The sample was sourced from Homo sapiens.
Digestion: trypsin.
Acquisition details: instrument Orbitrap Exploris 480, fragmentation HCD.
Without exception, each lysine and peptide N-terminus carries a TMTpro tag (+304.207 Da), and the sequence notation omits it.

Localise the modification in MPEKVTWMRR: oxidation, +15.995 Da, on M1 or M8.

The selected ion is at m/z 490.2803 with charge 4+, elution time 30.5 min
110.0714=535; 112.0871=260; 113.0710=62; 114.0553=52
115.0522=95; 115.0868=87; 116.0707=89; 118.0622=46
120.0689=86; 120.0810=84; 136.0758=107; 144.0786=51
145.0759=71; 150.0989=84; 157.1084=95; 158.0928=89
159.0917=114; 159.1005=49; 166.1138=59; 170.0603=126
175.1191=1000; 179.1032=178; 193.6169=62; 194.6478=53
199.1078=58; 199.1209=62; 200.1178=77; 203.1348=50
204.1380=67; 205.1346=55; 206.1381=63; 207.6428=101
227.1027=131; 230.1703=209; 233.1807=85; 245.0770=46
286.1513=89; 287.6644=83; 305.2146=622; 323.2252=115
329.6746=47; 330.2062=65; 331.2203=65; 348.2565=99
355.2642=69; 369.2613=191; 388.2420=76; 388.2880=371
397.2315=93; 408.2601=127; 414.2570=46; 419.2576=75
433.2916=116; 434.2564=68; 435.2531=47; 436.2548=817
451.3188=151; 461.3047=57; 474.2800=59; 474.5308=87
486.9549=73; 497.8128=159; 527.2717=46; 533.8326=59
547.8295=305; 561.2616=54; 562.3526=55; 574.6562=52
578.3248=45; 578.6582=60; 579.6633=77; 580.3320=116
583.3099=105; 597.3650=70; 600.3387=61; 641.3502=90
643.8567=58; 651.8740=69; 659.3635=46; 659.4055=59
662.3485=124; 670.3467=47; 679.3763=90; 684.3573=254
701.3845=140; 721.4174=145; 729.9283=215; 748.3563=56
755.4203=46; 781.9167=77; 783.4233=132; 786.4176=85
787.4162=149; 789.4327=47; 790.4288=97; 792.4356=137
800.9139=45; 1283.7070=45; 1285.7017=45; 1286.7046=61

Fits M8, not M1: b_1 at 436.2548, b_4^2 at 547.8295 and b_3 at 662.3485. M8 is the site: MPEKVTWM(ox)RR.

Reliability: very high, 99%
Marked peaks: imm. R-NH3 112.0871 | y_1-H2O 157.1084 | y_1-NH3 158.0928 | imm. W 159.0917 | y_2^2 166.1138 | y_1 175.1191 | tag ion 305.2146 | y_2 331.2203 | a_1 408.2601 | y_3-CH4SO 414.2570 | b_1 436.2548 | p-CH4SO^4 474.2800 | p-CH4SO^4 iso1 474.5308 | b_4^2 547.8295 | b_5^2 597.3650 | y_4-CH4SO 600.3387 | internal PEK 659.4055 | b_3 662.3485 | y_5-CH4SO 701.3845 | y_5-NH3 748.3563